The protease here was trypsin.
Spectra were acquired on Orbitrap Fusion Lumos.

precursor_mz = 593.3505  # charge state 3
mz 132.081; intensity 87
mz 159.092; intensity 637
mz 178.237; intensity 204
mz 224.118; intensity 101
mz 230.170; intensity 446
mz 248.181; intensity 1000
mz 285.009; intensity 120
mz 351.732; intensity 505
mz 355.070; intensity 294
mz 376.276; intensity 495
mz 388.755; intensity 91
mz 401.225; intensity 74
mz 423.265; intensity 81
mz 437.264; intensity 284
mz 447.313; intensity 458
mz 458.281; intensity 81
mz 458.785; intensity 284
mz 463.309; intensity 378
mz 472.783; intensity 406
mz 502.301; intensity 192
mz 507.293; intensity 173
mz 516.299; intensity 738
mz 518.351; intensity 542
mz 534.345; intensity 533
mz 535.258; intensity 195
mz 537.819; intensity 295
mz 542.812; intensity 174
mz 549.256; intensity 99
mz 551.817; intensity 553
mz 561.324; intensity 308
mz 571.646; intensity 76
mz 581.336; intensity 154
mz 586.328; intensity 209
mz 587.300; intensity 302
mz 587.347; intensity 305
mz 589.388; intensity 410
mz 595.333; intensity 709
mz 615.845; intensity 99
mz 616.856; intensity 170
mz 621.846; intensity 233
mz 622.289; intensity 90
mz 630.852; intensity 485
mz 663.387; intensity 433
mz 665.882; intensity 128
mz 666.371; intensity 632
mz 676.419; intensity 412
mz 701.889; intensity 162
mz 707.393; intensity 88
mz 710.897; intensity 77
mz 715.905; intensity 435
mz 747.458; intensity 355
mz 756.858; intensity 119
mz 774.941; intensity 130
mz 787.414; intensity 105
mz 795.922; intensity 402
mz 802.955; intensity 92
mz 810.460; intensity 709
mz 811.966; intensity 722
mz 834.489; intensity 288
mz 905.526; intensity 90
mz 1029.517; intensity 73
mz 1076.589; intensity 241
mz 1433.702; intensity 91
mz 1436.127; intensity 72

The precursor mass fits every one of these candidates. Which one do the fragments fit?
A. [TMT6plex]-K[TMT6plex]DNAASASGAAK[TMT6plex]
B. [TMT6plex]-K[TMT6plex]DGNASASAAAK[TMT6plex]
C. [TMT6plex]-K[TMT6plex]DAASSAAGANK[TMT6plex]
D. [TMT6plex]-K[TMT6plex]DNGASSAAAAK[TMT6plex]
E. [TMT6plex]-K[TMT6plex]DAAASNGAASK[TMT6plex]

Option B.

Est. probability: 99%
Interpreted peaks:
b6++: 516.299
b8++: 595.333
b10++: 666.371
b7++: 551.817
y3+: 518.351
b2++: 351.732
y1+: 376.276
b9++: 630.852
y2+: 447.313
whole tag: 230.170
y5+: 676.419
y4+: 589.388
b5++: 472.783
y6+: 747.458
precursor-H2O+++: 587.347
y7+: 834.489
b4++: 437.264
y10+: 1076.589
b9-H2O++: 621.846
b8-H2O++: 586.328
b7-H2O++: 542.812
b6-H2O++: 507.293
b11++: 701.889
y8+: 905.526